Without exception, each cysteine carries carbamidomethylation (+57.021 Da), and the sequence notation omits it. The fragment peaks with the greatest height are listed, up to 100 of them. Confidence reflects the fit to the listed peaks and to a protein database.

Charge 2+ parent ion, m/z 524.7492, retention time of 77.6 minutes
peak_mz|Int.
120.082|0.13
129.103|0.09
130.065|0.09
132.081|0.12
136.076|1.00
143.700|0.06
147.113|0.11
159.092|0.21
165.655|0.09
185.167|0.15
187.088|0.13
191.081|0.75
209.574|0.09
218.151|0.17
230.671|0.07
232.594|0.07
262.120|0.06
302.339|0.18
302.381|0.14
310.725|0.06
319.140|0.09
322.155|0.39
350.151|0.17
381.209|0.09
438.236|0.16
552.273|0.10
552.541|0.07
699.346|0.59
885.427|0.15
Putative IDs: {"YWFNGYAK": "99%"}
Modified residues: none
Molecular formula: C53H65N11O12
Calculated mass: 1047.4814 Da
Explained intensity: 61%
Cleavages seen: 6 of 7
Species: Saccharomyces cerevisiae
Observed mass: 1047.484 Da
Stretches of unproven order: G5-Y6
Matched peaks: 120.082 = imm. F, 129.103 = y_1-H2O, 136.076 = imm. Y, 147.113 = y_1, 159.092 = imm. W, 218.151 = y_2, 262.120 = FN internal, 319.140 = FNG internal, 322.155 = a_2, 350.151 = b_2, 438.236 = y_4, 552.273 = y_5, 699.346 = y_6, 885.427 = y_7

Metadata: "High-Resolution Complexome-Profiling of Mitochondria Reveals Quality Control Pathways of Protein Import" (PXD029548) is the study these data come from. Sample origin: Saccharomyces cerevisiae. Conditions of this sample: material: isolated mitochondria; extract: digitonin-solubilised protein complexes, blue native gel slice; fraction: gel slice 113. The proteins were cleaved with trypsin. Instrument: Orbitrap Exploris 480.